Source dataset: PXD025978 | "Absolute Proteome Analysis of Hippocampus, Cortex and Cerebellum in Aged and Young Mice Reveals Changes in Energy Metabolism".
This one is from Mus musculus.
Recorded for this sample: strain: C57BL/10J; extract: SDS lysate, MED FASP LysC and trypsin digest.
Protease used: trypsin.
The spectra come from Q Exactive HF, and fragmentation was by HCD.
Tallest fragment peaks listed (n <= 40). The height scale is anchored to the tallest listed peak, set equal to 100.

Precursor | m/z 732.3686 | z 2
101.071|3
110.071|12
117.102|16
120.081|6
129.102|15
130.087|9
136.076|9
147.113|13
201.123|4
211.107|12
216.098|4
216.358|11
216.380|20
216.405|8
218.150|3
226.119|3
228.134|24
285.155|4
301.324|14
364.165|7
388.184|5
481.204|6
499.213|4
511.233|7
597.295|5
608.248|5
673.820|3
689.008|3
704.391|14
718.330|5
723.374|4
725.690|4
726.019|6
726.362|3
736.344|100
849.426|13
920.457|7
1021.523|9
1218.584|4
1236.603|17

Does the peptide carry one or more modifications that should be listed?
None to report.

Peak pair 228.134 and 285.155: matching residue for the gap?
The spacing of 57.021 matches glycine (G), whose residue mass is 57.021.

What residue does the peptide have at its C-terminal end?
K (lysine).

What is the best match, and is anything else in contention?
{"VQGGTTAIPGAFGCGK": 0.99}

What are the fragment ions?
[(147.113, "y1"), (364.165, "y4"), (511.233, "y5"), (736.344, "y8"), (849.426, "y9"), (920.457, "y10"), (1236.603, "y14"), (228.134, "b2"), (285.155, "b3"), (129.102, "y1-H2O"), (130.087, "y1-NH3"), (1218.584, "y14-H2O"), (211.107, "b2-NH3"), (597.295, "b7-H2O"), (216.098, "internal GGT"), (226.119, "internal PGA"), (101.071, "immonium Q"), (120.081, "immonium F")]

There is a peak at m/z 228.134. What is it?
The peak at m/z 228.134 is b2: the first 2 residues (VQ), charge 1+.

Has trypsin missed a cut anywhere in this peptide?
No site was missed.

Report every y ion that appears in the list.
y1, y4, y5, y8, y9, y10 and y14.